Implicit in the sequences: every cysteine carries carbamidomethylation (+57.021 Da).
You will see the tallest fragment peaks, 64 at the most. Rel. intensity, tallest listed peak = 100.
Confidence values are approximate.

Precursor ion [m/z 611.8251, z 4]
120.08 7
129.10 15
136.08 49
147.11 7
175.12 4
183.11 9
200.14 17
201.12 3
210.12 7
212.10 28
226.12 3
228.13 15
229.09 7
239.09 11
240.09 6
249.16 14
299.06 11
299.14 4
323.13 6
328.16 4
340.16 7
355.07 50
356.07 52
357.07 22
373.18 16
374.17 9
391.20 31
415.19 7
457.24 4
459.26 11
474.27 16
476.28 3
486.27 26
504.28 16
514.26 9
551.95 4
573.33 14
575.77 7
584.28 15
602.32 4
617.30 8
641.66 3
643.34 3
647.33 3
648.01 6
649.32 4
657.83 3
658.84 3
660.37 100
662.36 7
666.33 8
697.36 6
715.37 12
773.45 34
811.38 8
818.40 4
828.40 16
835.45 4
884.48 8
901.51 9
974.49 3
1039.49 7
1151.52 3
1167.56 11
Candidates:
1. QVYIPNYNKPNPNQISVNNVK selected as M+1: 90%
PTMs: none
Calculated monoisotopic mass: 2442.2656 Da
Protein: Metastasis-associated protein MTA1 (MTA1, Q13330)
Residues: 353-373
Protein's organism: Homo sapiens
Neutral mass: 2443.271 Da (M+1 peak)
Peak annotations: 147.11: y1 | 474.27: y4 | 573.33: y5 | 660.37: y6 | 773.45: y7 | 901.51: y8 | 662.36: y12++ | 647.33: y17+++ | 228.13: b2 | 391.20: b3 | 504.28: b4 | 715.37: b6 | 666.33: b11++ | 129.10: y1-H2O | 457.24: y4-NH3 | 643.34: y6-NH3 | 884.48: y8-NH3 | 210.12: b2-H2O | 373.18: b3-H2O | 374.17: b3-NH3 | 486.27: b4-H2O | 697.36: b6-H2O | 657.83: b11-NH3++ | 200.14: a2 | 476.28: a4 | 183.11: internal IS-H2O | 201.12: internal IS | 212.10: internal PN | 229.09: internal NN | 328.16: internal VNN | 340.16: internal PNQ | 415.19: internal SVNN | 617.30: internal PNYNK | 136.08: imm(Y)

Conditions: Sample from Homo sapiens. Digest: trypsin. The experiment used HCD for fragmentation.